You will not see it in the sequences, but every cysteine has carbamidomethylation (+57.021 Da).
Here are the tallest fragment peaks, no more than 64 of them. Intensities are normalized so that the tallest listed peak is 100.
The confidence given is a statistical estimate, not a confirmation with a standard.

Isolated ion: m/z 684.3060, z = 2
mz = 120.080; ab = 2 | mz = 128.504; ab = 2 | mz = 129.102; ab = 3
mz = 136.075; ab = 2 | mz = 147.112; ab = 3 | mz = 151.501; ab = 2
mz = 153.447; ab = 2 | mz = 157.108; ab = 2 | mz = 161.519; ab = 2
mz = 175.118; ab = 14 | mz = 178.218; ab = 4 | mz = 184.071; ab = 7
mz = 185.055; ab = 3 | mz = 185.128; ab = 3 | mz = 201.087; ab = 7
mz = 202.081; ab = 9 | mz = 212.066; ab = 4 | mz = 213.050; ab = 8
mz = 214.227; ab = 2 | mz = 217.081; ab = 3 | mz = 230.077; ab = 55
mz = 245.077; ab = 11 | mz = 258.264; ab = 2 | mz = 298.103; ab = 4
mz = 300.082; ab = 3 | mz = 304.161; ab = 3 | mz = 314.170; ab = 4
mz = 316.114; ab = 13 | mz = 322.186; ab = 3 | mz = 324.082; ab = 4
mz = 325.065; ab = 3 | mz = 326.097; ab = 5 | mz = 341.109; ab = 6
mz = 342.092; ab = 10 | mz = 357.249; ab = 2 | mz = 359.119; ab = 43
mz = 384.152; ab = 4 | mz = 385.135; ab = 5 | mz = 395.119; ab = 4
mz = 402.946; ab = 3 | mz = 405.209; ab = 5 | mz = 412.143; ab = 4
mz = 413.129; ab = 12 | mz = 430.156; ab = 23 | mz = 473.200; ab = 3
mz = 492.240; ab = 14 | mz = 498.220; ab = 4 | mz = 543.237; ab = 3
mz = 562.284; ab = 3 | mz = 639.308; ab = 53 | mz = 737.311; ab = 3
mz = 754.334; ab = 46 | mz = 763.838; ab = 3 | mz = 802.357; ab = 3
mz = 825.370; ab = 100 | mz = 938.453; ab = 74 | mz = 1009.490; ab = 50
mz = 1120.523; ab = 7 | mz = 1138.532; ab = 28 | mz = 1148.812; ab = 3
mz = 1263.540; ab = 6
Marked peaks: {"y_1+": 175.118, "y_2+": 304.161, "y_3+": 405.209, "y_4+": 492.240, "y_5+": 639.308, "y_6+": 754.334, "y_7+": 825.370, "y_8+": 938.453, "y_9+": 1009.490, "y_10+": 1138.532, "b_2+": 230.077, "b_3+": 359.119, "b_4+": 430.156, "b_5+": 543.237, "y_1-H2O+": 157.108, "y_6-NH3+": 737.311, "y_10-H2O+": 1120.523, "b_2-H2O+": 212.066, "b_2-NH3+": 213.050, "b_3-H2O+": 341.109, "b_3-NH3+": 342.092, "b_4-H2O+": 412.143, "b_4-NH3+": 413.129, "a_2+": 202.081, "int AL": 185.128, "int EA": 201.087, "int DE-CO": 217.081, "int DE": 245.077, "int DEA-H2O": 298.103, "int EAL": 314.170, "int DEA": 316.114, "imm F": 120.080}
Likeliest peptide: NDEALADFSTER - secure, 99%
Modified residues: none; Molecular formula: C56H86N16O24; Theoretical neutral mass: 1366.6001 Da; Precursor error: -1.9 ppm; Intensity explained: 87%; Cleavages seen: 10 of 11; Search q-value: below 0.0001; From protein: Vacuolar membrane protease (Fjoh_0871, A5FLL2); Protein positions: 33-44; Stretches of unproven order: N1-D2

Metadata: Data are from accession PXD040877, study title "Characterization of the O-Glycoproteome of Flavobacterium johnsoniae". Sample origin: Flavobacterium johnsoniae UW101. Sample details: strain: UW101; extract: SDS-PAGE gel bands, trypsin digest. The proteins had been digested by trypsin. Instrument for these spectra: Orbitrap Fusion Lumos.